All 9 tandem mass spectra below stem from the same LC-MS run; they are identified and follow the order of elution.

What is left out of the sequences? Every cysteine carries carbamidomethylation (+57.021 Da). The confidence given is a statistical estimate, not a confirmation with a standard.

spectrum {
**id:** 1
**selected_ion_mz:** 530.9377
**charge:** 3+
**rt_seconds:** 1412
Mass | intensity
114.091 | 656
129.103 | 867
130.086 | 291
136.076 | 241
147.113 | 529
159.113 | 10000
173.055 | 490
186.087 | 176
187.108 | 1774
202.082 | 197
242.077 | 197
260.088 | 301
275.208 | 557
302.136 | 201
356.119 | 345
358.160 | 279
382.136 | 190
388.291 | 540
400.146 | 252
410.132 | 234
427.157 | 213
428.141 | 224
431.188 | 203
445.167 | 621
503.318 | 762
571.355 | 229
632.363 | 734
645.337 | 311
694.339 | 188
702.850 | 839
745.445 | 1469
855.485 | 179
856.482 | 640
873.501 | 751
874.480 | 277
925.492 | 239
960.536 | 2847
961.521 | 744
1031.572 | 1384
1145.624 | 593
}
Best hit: SVDGSNASQLEDLKK (0.99)
Error: +1.0 ppm
Organism: Sordaria macrospora
Observed mass: 1589.791 Da
Labelled peaks: 129.103 = y1-H2O+, 130.086 = y1-NH3+, 147.113 = y1+, 159.113 = a2+, 173.055 = internal DG, 186.087 = internal NA, 187.108 = b2+, 202.082 = internal SN, 242.077 = internal DGS-H2O, 260.088 = internal DGS, 275.208 = y2+, 302.136 = b3+, 358.160 = internal LED, 388.291 = y3+, 503.318 = y4+, 632.363 = y5+, 645.337 = y12++, 694.339 = y13-NH3++, 702.850 = y13++, 745.445 = y6+, 855.485 = y7-H2O+, 856.482 = y7-NH3+, 873.501 = y7+, 960.536 = y8+, 1031.572 = y9+, 1145.624 = y10+

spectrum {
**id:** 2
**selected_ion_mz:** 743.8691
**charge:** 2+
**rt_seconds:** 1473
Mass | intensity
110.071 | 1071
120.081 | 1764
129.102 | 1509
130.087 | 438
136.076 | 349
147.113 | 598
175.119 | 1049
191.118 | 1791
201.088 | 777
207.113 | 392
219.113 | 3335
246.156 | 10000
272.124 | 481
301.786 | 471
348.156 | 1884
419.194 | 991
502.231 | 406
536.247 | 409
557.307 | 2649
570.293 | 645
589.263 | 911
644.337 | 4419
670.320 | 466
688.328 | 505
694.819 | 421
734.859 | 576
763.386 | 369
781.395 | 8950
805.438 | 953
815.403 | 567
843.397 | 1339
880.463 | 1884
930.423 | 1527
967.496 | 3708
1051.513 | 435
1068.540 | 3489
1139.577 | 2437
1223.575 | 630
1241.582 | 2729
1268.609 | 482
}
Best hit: FAEATSVHSPVDAR (0.99)
Error: +1.6 ppm
Organism: Sordaria macrospora
Observed mass: 1485.724 Da
Labelled peaks: 110.071 = immonium H, 120.081 = immonium F, 175.119 = y1+, 191.118 = a2+, 201.088 = internal AE, 219.113 = b2+, 246.156 = y2+, 272.124 = internal AEA, 348.156 = b3+, 419.194 = b4+, 502.231 = b5-H2O+, 557.307 = y5+, 570.293 = y11++, 589.263 = b6-H2O+, 644.337 = y6+, 688.328 = b7-H2O+, 734.859 = p-H2O++, 763.386 = y7-H2O+, 781.395 = y7+, 815.403 = a8+, 843.397 = b8+, 880.463 = y8+, 930.423 = b9+, 967.496 = y9+, 1051.513 = y10-NH3+, 1068.540 = y10+, 1139.577 = y11+, 1223.575 = b12-H2O+, 1241.582 = b12+, 1268.609 = y12+

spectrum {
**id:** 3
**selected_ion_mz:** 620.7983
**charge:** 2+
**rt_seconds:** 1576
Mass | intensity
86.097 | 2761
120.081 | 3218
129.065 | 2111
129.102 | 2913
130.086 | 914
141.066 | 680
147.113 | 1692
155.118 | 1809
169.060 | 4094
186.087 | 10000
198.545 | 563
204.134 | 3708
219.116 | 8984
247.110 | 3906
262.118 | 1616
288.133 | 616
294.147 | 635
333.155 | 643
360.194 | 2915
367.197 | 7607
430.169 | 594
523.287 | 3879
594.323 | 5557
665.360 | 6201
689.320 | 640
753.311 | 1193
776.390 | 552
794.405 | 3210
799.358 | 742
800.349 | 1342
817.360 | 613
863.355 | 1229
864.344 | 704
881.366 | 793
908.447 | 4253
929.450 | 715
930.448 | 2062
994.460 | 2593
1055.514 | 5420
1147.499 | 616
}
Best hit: GQFNEAAGVYGK (0.90)
Error: -5.1 ppm
Organism: Sordaria macrospora
Observed mass: 1239.582 Da
Labelled peaks: 120.081 = immonium F, 129.065 = internal AG, 129.102 = y1-H2O+, 130.086 = y1-NH3+, 147.113 = y1+, 169.060 = b2-NH3+, 186.087 = b2+, 204.134 = y2+, 262.118 = internal FN, 333.155 = b3+, 367.197 = y3+, 430.169 = b4-NH3+, 523.287 = y5+, 594.323 = y6+, 665.360 = y7+, 776.390 = y8-H2O+, 794.405 = y8+, 908.447 = y9+, 1055.514 = y10+

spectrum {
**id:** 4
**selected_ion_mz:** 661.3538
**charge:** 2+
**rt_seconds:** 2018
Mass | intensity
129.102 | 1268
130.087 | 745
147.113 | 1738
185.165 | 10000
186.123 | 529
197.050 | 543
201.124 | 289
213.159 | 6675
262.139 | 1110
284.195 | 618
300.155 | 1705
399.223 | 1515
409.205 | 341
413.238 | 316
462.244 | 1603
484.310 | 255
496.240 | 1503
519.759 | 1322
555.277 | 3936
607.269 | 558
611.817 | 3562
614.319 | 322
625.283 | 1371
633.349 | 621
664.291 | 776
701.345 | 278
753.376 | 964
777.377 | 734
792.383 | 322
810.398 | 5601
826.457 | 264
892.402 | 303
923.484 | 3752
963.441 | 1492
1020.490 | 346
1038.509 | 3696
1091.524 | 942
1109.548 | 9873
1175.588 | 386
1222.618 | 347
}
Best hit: VLADLGKESFDK (0.99)
Error: +0.4 ppm
Organism: Sordaria macrospora
Observed mass: 1320.693 Da
Labelled peaks: 129.102 = y1-H2O+, 130.087 = y1-NH3+, 147.113 = y1+, 185.165 = a2+, 186.123 = internal GK, 213.159 = b2+, 262.139 = y2+, 284.195 = b3+, 300.155 = internal LAD, 399.223 = b4+, 409.205 = y3+, 413.238 = internal LADL, 462.244 = y8++, 496.240 = y4+, 519.759 = y9++, 555.277 = y10++, 607.269 = y5-H2O+, 611.817 = y11++, 625.283 = y5+, 753.376 = y6+, 792.383 = y7-H2O+, 810.398 = y7+, 826.457 = b8+, 923.484 = y8+, 1020.490 = y9-H2O+, 1038.509 = y9+, 1091.524 = y10-H2O+, 1109.548 = y10+, 1175.588 = b11+, 1222.618 = y11+

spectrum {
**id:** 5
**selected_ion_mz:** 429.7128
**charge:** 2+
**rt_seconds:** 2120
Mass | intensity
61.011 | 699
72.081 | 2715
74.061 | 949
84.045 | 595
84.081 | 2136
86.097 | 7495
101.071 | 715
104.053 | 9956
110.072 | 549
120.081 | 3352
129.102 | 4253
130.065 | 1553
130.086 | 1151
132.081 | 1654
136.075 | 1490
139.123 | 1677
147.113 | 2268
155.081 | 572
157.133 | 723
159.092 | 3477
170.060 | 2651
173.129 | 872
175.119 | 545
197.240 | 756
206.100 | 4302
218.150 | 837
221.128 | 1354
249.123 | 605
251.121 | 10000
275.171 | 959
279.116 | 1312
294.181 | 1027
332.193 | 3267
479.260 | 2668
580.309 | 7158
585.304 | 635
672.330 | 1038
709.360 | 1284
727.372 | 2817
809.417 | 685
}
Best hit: MFTFGGAK (0.99)
Error: +0.6 ppm
Organism: Sordaria macrospora
Observed mass: 857.411 Da
Labelled peaks: 74.061 = immonium T, 84.081 = immonium K-NH3, 104.053 = immonium M, 120.081 = immonium F, 129.102 = y1-H2O+, 130.086 = y1-NH3+, 147.113 = y1+, 218.150 = y2+, 221.128 = internal FT-CO, 249.123 = internal FT, 251.121 = a2+, 275.171 = y3+, 279.116 = b2+, 332.193 = y4+, 479.260 = y5+, 580.309 = y6+, 709.360 = y7-H2O+, 727.372 = y7+

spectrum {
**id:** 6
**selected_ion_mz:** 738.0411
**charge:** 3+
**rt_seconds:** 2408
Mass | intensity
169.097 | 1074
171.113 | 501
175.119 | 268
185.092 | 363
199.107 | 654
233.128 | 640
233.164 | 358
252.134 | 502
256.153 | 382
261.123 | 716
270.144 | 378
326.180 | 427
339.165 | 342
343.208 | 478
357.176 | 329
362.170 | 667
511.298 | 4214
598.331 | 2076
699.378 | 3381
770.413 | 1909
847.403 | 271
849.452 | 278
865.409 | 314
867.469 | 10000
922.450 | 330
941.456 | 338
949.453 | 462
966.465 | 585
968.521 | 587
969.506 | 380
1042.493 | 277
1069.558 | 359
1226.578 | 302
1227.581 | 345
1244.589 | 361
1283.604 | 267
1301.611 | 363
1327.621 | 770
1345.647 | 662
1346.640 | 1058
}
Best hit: YPTPPHTFTTTTPATSPAPAR (0.99)
Error: +2.5 ppm
Organism: Sordaria macrospora
Observed mass: 2211.101 Da
Labelled peaks: 169.097 = internal PA, 171.113 = internal PT-CO, 175.119 = y1+, 185.092 = internal SP, 199.107 = internal PT, 233.128 = a2+, 252.134 = internal TPA-H2O, 256.153 = y5++, 261.123 = b2+, 270.144 = internal TPA, 326.180 = y3-NH3+, 343.208 = y3+, 357.176 = internal PATS, 362.170 = b3+, 511.298 = y5+, 598.331 = y6+, 699.378 = y7+, 770.413 = y8+, 849.452 = y9-H2O+, 867.469 = y9+, 941.456 = b8+, 968.521 = y10+, 1042.493 = b9+, 1069.558 = y11+, 1226.578 = b11-H2O+, 1227.581 = b11-H2O+ M+1, 1244.589 = b11+, 1327.621 = b12-H2O+, 1345.647 = b12+, 1346.640 = b12+ M+1

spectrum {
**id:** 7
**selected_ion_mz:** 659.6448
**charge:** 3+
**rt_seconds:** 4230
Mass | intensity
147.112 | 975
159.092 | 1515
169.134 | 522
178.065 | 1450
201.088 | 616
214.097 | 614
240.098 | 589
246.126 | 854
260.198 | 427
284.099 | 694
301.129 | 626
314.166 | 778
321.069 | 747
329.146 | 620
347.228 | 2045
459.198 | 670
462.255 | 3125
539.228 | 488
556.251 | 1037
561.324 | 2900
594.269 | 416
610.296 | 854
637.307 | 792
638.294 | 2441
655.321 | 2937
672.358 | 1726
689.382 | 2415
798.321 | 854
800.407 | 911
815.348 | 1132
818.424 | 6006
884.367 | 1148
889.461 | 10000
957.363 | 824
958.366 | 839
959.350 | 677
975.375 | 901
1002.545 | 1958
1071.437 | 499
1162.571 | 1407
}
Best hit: WNTGPVCCLAEQVDSLK (0.99)
Error: -0.3 ppm
Organism: Sordaria macrospora
Observed mass: 1975.913 Da
Labelled peaks: 147.112 = y1+, 159.092 = immonium W, 201.088 = internal AE, 260.198 = y2+, 301.129 = b2+, 321.069 = internal CC, 329.146 = internal AEQ, 347.228 = y3+, 459.198 = b4+, 462.255 = y4+, 539.228 = b5-NH3+, 556.251 = b5+, 561.324 = y5+, 637.307 = b6-H2O+, 638.294 = b6-NH3+, 655.321 = b6+, 672.358 = y6-NH3+, 689.382 = y6+, 798.321 = b7-NH3+, 800.407 = y7-H2O+, 815.348 = b7+, 818.424 = y7+, 889.461 = y8+, 957.363 = b8-H2O+, 958.366 = b8-H2O+ M+1, 975.375 = b8+, 1002.545 = y9+, 1071.437 = b9-NH3+, 1162.571 = y10+

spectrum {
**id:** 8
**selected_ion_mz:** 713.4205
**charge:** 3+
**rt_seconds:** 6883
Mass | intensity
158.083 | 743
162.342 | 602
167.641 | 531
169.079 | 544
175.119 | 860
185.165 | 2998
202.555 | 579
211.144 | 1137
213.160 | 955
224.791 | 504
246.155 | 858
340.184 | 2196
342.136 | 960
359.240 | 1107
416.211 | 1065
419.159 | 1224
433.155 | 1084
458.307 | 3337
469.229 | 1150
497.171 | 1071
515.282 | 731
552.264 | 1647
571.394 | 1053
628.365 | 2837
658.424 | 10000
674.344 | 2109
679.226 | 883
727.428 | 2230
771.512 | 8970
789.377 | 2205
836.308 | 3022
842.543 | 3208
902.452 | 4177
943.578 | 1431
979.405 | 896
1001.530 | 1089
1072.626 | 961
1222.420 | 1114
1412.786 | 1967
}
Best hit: LVSSQLVPLEETALSLVLAR (0.99)
Error: +1.8 ppm
Organism: Sordaria macrospora
Observed mass: 2137.240 Da
Labelled peaks: 175.119 = y1+, 185.165 = a2+, 211.144 = internal PL, 213.160 = b2+, 246.155 = y2+, 340.184 = internal PLE, 359.240 = y3+, 416.211 = internal SSQL, 458.307 = y4+, 469.229 = internal PLEE, 515.282 = b5+, 571.394 = y5+, 628.365 = b6+, 658.424 = y6+, 727.428 = b7+, 771.512 = y7+, 842.543 = y8+, 943.578 = y9+, 1072.626 = y10+

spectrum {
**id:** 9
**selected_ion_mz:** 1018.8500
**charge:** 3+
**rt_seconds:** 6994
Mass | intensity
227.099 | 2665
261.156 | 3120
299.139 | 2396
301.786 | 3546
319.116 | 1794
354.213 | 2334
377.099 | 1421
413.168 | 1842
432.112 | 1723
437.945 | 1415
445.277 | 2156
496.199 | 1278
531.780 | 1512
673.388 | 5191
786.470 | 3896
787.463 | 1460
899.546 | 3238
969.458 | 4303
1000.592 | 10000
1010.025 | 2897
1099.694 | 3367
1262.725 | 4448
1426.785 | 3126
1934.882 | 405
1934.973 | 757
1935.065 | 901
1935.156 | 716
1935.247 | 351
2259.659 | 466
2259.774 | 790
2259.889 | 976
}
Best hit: SVAEDPQKNPEADTFYYVTLLVEALNK (0.90)
Error: +1.6 ppm
Organism: Sordaria macrospora
Observed mass: 3053.528 Da
Labelled peaks: 261.156 = y2+, 354.213 = internal PQK, 413.168 = internal AEDP, 445.277 = y4+, 673.388 = y6+, 786.470 = y7+, 899.546 = y8+, 969.458 = b9+, 1000.592 = y9+, 1099.694 = y10+, 1262.725 = y11+

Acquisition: The sample derives from Sordaria macrospora. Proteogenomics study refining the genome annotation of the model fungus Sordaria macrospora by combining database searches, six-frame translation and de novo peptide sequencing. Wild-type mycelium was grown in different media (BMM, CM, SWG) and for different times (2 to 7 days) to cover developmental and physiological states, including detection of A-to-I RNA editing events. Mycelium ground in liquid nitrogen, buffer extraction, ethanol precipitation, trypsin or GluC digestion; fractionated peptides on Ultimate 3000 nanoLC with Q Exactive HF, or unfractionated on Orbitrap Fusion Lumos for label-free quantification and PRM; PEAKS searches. Sample conditions: strain: R19027 (wild type); genotype: wild type; genome: PRJNA391581; material: mycelium; time: 7 days; medium: BMM liquid medium; method: trypsin digestion, pH 8. The proteins had been digested by trypsin.